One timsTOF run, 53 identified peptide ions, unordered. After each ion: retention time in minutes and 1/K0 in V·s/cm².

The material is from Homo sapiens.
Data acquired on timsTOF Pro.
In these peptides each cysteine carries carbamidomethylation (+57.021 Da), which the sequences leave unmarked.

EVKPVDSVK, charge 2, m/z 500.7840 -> 1/K0 0.862, RT 17.3 min
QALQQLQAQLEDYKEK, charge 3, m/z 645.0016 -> 1/K0 0.921, RT 57.7 min
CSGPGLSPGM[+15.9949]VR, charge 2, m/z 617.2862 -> 1/K0 0.888, RT 31.7 min
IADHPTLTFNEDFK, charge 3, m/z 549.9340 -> 1/K0 0.812, RT 54.8 min
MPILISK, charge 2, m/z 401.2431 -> 1/K0 0.791, RT 45.8 min
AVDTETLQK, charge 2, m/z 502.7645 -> 1/K0 0.846, RT 23.3 min
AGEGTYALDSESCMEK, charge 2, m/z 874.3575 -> 1/K0 1.065, RT 41.0 min
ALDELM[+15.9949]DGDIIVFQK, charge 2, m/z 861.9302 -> 1/K0 1.107, RT 76.4 min
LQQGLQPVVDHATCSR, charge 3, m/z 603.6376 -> 1/K0 0.846, RT 37.3 min
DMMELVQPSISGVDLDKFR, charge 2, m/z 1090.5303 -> 1/K0 1.234, RT 87.0 min
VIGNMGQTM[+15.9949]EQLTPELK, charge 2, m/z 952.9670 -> 1/K0 1.142, RT 56.9 min
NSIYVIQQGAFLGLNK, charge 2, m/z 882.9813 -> 1/K0 1.132, RT 77.6 min
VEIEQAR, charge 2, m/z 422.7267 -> 1/K0 0.775, RT 20.3 min
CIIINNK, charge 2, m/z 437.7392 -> 1/K0 0.793, RT 26.3 min
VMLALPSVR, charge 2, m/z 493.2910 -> 1/K0 0.852, RT 62.3 min
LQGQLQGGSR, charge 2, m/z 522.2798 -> 1/K0 0.822, RT 17.1 min
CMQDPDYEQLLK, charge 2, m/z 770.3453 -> 1/K0 1.030, RT 59.0 min
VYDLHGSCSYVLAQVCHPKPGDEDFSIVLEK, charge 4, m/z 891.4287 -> 1/K0 1.051, RT 73.0 min
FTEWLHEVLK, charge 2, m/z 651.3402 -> 1/K0 0.972, RT 65.6 min
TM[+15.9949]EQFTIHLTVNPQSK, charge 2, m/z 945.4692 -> 1/K0 1.182, RT 54.2 min
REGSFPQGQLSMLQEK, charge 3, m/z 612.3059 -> 1/K0 0.862, RT 50.7 min
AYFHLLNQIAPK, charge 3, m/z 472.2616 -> 1/K0 0.797, RT 59.7 min
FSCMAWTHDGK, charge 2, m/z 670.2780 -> 1/K0 0.978, RT 36.8 min
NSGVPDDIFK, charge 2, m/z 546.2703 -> 1/K0 0.856, RT 50.3 min
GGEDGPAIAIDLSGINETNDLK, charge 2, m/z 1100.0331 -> 1/K0 1.229, RT 78.5 min
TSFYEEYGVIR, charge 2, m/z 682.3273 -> 1/K0 0.980, RT 59.0 min
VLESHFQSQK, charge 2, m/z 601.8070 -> 1/K0 0.923, RT 20.3 min
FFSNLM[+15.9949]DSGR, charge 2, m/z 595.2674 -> 1/K0 0.896, RT 42.3 min
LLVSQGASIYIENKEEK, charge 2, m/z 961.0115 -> 1/K0 1.272, RT 50.2 min
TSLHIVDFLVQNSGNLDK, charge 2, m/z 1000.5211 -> 1/K0 1.180, RT 79.7 min
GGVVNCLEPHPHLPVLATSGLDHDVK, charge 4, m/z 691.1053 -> 1/K0 0.982, RT 61.6 min
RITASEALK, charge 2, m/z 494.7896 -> 1/K0 0.840, RT 19.7 min
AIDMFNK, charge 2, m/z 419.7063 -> 1/K0 0.766, RT 38.1 min
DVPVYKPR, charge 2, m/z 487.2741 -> 1/K0 0.852, RT 26.7 min
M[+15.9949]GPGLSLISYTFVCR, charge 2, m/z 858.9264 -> 1/K0 1.058, RT 83.5 min
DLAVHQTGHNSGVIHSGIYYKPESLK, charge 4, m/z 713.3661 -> 1/K0 0.991, RT 42.1 min
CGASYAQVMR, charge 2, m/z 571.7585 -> 1/K0 0.890, RT 32.4 min
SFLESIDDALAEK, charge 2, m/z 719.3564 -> 1/K0 0.982, RT 81.1 min
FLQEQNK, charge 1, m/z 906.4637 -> 1/K0 1.189, RT 18.1 min
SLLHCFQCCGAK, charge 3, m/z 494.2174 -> 1/K0 0.776, RT 37.4 min
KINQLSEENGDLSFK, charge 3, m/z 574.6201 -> 1/K0 0.837, RT 43.7 min
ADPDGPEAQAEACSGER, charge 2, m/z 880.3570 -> 1/K0 1.056, RT 29.2 min
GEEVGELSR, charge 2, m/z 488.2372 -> 1/K0 0.832, RT 25.7 min
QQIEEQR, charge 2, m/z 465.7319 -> 1/K0 0.801, RT 4.4 min
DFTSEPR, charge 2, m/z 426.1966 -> 1/K0 0.805, RT 24.8 min
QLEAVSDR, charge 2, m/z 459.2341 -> 1/K0 0.807, RT 20.8 min
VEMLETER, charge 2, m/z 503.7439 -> 1/K0 0.861, RT 32.2 min
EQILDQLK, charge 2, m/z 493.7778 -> 1/K0 0.856, RT 46.7 min
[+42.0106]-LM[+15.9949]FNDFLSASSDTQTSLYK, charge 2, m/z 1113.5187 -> 1/K0 1.221, RT 70.1 min
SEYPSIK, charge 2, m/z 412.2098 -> 1/K0 0.778, RT 27.8 min
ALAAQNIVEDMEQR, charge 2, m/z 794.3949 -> 1/K0 1.049, RT 64.5 min
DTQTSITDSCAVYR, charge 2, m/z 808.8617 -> 1/K0 1.042, RT 41.6 min
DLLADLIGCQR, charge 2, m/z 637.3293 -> 1/K0 0.935, RT 85.3 min